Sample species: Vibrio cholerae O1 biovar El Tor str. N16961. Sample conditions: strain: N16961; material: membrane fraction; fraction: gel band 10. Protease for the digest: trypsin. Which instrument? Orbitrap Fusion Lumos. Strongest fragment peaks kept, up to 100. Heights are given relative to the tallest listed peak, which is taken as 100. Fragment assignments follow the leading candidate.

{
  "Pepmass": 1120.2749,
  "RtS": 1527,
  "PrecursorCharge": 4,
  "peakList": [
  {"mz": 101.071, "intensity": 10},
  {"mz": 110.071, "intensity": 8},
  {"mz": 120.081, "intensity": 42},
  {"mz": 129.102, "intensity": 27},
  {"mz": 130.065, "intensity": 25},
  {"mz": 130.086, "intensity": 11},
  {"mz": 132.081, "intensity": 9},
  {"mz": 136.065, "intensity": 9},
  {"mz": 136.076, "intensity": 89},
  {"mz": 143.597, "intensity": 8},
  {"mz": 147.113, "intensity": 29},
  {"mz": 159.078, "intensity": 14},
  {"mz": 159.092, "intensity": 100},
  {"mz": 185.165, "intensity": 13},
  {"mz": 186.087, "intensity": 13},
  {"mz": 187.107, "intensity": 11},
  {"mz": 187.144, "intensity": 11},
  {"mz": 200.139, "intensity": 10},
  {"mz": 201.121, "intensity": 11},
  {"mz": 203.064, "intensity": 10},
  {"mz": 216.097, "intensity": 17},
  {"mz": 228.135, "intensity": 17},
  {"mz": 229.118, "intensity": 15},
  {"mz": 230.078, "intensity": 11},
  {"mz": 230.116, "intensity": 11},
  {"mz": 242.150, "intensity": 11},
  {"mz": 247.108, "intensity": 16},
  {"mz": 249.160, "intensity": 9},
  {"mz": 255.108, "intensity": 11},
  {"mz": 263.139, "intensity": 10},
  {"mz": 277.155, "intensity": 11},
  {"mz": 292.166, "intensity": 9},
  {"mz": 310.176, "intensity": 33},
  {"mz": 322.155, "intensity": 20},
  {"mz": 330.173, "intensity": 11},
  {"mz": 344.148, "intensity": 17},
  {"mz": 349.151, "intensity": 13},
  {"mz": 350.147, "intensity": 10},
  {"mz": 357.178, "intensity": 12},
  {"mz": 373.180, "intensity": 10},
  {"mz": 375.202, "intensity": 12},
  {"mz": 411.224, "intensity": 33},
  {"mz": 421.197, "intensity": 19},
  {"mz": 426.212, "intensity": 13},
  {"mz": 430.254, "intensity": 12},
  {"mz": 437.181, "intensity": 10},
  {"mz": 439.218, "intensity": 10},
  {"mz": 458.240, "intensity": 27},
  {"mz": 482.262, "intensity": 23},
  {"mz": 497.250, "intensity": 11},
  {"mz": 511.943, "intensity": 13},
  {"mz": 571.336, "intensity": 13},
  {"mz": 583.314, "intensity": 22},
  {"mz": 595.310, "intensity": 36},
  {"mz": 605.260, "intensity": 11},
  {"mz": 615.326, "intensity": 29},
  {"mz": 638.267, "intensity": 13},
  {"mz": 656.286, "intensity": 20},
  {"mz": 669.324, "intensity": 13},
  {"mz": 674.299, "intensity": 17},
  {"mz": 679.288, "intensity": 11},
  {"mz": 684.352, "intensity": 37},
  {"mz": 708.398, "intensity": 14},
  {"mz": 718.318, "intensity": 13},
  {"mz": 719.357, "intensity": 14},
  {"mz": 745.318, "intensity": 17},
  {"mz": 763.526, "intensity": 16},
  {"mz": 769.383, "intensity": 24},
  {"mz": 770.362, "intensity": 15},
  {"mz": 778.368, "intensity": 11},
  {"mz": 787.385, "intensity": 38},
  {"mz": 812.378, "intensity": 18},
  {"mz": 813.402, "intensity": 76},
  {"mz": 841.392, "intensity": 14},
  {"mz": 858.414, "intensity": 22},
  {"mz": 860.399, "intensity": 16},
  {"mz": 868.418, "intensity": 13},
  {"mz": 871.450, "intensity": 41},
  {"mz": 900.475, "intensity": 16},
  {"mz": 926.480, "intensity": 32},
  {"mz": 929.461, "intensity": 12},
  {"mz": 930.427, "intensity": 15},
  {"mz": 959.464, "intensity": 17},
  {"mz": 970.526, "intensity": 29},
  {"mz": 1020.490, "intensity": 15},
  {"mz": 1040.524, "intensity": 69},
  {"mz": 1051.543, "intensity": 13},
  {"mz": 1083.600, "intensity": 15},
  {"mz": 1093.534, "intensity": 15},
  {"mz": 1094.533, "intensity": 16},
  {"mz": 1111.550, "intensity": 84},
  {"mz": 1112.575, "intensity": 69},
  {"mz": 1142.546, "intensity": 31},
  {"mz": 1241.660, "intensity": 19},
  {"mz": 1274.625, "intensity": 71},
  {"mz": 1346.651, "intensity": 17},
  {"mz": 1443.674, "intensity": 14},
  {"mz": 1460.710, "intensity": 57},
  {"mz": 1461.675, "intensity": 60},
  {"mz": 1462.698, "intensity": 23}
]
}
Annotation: 120.081 [imm F] | 129.102 [y1-H2O] | 130.086 [y1-NH3] | 136.076 [imm Y] | 147.113 [y1] | 159.078 [int(AS)] | 159.092 [imm W] | 186.087 [int(AN)] | 187.107 [int(SV)] | 200.139 [int(LN-CO)] | 201.121 [a2] | 228.135 [int(LN)] | 229.118 [b2] | 230.078 [int(ND)] | 242.150 [int(GLA)] | 292.166 [y2-H2O] | 310.176 [y2] | 322.155 [int(WY-CO)] | 344.148 [b3] | 349.151 [int(YAN)] | 350.147 [int(WY)] | 357.178 [int(NIE)] | 375.202 [int(FLN)] | 411.224 [y3] | 482.262 [y4] | 583.314 [y5] | 684.352 [y6] | 813.402 [y7] | 858.414 [b8] | 926.480 [y8] | 1040.524 [y9] | 1093.534 [y10-H2O] | 1094.533 [y10-NH3] | 1111.550 [y10] | 1142.546 [b11] | 1274.625 [y11] | 1346.651 [b13] | 1443.674 [b14-H2O] | 1460.710 [y12] | 1461.675 [b14]
Peptide: LDDSWGLAANVGFDYM(ox)LNDSWFLNASVWYANIETTATYK, probability 0.90
Modified residues: oxidation on M16; Explained intensity: 55%; Cleavages seen: 18 of 38; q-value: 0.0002; Residues the ladder does not order: L1-D2, S4-A8, A9-V11, G12-F13, Y15-V27
Probably mixed in: LYAGYEYVMQEANTGADEDGTLVYLGVEYK, 3+, precursor 1121.19. Ions: 277.155 [b2] | 439.218 [y3] | 595.310 [y5] | 708.398 [y6] | 871.450 [y7] | 970.526 [y8]